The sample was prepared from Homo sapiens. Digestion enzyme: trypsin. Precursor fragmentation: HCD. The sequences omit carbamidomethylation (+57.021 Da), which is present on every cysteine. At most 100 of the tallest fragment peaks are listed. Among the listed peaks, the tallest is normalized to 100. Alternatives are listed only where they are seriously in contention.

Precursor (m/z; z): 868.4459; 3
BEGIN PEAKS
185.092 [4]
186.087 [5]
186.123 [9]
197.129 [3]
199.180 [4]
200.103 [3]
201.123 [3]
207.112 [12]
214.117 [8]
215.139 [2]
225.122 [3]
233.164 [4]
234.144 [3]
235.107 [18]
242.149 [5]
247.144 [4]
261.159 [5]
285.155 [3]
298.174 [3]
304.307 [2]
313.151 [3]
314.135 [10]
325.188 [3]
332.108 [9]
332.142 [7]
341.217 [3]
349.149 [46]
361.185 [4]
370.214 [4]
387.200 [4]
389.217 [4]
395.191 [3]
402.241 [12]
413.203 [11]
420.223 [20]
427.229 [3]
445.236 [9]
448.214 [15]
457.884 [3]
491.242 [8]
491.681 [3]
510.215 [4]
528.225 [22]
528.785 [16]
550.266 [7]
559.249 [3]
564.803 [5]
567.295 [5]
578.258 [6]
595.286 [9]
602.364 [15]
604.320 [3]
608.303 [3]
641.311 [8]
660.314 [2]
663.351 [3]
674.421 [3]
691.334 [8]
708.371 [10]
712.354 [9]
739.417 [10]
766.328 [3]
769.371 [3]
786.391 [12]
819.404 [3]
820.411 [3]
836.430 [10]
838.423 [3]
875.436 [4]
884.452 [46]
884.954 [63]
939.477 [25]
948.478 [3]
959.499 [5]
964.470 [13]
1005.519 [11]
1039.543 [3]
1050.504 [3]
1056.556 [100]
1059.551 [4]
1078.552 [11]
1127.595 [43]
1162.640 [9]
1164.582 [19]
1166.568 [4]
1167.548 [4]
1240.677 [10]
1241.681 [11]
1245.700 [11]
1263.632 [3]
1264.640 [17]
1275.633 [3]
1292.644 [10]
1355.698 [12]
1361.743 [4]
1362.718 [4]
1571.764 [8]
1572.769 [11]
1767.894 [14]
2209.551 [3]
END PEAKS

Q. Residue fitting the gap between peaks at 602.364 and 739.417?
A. Measured gap 137.053 versus residue mass 137.059: a match to histidine (H).

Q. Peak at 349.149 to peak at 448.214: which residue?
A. Here the gap is 99.065, a match for valine (V) with its residue mass of 99.068.

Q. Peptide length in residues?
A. It contains 23 residues.

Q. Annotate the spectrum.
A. 186.09 [internal AN] | 186.12 [internal NV-CO] | 197.13 [internal PV] | 201.12 [internal VT] | 207.11 [a2] | 214.12 [internal NV] | 233.16 [internal FL-CO] | 235.11 [b2] | 242.15 [internal LQ] | 247.14 [internal VF] | 261.16 [internal FL] | 285.16 [internal ANV] | 298.17 [internal PVT] | 325.19 [internal QPV] | 332.11 [internal TDD] | 341.22 [internal IVQ] | 349.15 [b3] | 361.19 [internal NVF] | 370.21 [y6²⁺] | 389.22 [internal FLQ] | 402.24 [y3] | 413.20 [internal PVTD] | 420.22 [a4] | 448.21 [b4] | 528.23 [internal PVTDD] | 528.79 [y9²⁺] | 578.26 [b5-NH3] | 595.29 [b5] | 602.36 [y5] | 641.31 [internal PVTDDI] | 691.33 [b6-NH3] | 708.37 [b6] | 739.42 [y6] | 786.39 [y14²⁺] | 819.40 [b7-NH3] | 836.43 [b7] | 875.44 [y16-H2O²⁺] | 884.45 [y16²⁺] | 884.95 [y16²⁺+i] | 939.48 [y17-H2O²⁺] | 948.48 [y17²⁺] | 959.50 [y8] | 1039.54 [y9-NH3] | 1056.56 [y9] | 1078.55 [y19²⁺] | 1127.60 [y10] | 1240.68 [y11] | 1241.68 [y11+i] | 1355.70 [y12] | 1571.76 [y14] | 1572.77 [y14+i] | 1767.89 [y16]

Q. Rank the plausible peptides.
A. YANVFLQPVTDDIAPGYHSIVQR
Reliability: 99%
Apparently also in the isolation window: TTELQSLCSLLQESK (2+), giving 234.14 [y2] | 332.14 [b3] | 491.24 [y4] | 660.31 [b6] | 964.47 [y8] | 1164.58 [y10] | 1292.64 [y11]